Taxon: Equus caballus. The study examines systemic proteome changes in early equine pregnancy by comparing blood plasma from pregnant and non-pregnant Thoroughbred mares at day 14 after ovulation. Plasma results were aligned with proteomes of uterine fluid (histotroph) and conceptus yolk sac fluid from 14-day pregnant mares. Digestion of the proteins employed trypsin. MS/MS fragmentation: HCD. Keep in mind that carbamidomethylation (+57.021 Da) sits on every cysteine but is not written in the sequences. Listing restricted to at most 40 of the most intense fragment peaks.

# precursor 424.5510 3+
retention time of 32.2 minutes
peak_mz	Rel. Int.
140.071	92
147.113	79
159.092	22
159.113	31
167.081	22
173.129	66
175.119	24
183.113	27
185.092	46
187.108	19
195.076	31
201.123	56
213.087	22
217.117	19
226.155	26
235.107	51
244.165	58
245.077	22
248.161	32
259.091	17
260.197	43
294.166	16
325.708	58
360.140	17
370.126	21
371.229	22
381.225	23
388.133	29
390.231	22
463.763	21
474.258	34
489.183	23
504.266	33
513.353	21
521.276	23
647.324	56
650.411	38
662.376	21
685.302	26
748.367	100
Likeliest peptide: ETDFEHRIPK
Confidence: secure, 99%
Close rivals: -
Mass error: +0.4 ppm | Intensity explained: 28% | Protein: ATP-dependent 6-phosphofructokinase (PFKP, A0A5F5PZA2) | Protein positions: 799-808
Peak labels: {"147.113": "y1", "244.165": "y2", "513.353": "y4", "650.411": "y5", "325.708": "y5++", "390.231": "y6++", "463.763": "y7++", "521.276": "y8++", "226.155": "y2-H2O", "381.225": "y6-H2O++", "213.087": "b2-H2O"}